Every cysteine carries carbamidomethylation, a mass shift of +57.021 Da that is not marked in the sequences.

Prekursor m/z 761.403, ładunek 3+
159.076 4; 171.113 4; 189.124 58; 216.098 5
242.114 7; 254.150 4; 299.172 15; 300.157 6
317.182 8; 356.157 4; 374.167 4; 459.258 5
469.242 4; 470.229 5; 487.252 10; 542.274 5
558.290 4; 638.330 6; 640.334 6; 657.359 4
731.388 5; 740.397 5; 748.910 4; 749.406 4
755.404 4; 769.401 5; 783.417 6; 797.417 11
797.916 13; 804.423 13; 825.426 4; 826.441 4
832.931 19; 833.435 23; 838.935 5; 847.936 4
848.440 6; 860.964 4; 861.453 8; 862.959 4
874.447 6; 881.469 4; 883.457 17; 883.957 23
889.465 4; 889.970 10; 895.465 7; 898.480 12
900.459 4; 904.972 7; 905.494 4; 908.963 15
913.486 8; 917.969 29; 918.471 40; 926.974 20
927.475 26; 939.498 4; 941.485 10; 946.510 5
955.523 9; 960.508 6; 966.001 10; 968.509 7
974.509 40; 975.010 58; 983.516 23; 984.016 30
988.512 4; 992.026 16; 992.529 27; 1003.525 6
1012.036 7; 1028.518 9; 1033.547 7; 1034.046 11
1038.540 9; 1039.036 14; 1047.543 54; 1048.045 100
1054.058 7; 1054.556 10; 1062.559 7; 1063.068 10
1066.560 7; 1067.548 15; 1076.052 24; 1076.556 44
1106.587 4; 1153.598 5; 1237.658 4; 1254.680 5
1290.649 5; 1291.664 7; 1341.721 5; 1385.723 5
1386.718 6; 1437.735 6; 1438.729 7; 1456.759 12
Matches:
1) ASTNLAVFHSPFLAHATSLQGL (confidence 99%)
PTMs: none
Chemical formula: C104H160N28O30
Calculated monoisotopic mass: 2281.1855 Da
Share of listed intensity explained: 79%
Cleavages seen: 18 of 21
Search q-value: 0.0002
From protein: Endolytic murein transglycosylase (mltG, A0A0D8FXI7)
Specificity: one end was not made by the enzyme
Residues the ladder does not order: A1-S2, P11-L13
Annotated peaks: 159.08 b2, 171.11 y2-H2O, 189.12 y2, 216.10 int(TN), 242.11 b3-H2O, 299.17 y3-H2O, 300.16 y3-NH3, 317.18 y3, 356.16 b4-H2O, 374.17 b4, 459.26 a5, 469.24 b5-H2O, 470.23 b5-NH3, 487.25 b5, 558.29 b6, 640.33 b7-NH3, 657.36 b7, 755.40 precursor-H2O^3+, 797.42 b15^2+, 797.92 b15^2+ iso1, 804.42 b8, 826.44 y8, 832.93 b16^2+, 833.44 b16^2+ iso1, 862.96 y16^2+, 874.45 b17-H2O^2+, 883.46 b17^2+, 883.96 b17^2+ iso1, 889.47 y17-H2O^2+, 889.97 y17-NH3^2+, 898.48 y17^2+, 913.49 a9, 917.97 b18-H2O^2+, 918.47 b18-H2O^2+ iso1, 926.97 b18^2+, 927.48 b18^2+ iso1, 941.49 b9, 946.51 y18-NH3^2+, 974.51 b19-H2O^2+, 975.01 b19-NH3^2+, 983.52 b19^2+, 984.02 b19^2+ iso1, 1003.53 y19-NH3^2+, 1012.04 y19^2+, 1028.52 b10, 1038.54 b20-H2O^2+, 1039.04 b20-NH3^2+, 1047.54 b20^2+, 1048.05 b20^2+ iso1, 1054.06 y20-NH3^2+, 1054.56 y20-NH3^2+ iso1, 1062.56 y20^2+, 1063.07 y20^2+ iso1, 1067.55 b21-NH3^2+, 1076.05 b21^2+, 1076.56 b21^2+ iso1, 1237.66 y12-NH3, 1254.68 y12, 1341.72 y13, 1385.72 b13, 1386.72 b13 iso1, 1456.76 b14

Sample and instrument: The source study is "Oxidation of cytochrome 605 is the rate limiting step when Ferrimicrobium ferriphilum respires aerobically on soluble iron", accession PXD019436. The sample was taken from Ferrimicrobium acidiphilum DSM 19497. Sample conditions: strain: DSM 19497; material: cells. The peptides come from proteins digested with trypsin. Data were collected with HCD fragmentation on Orbitrap Fusion.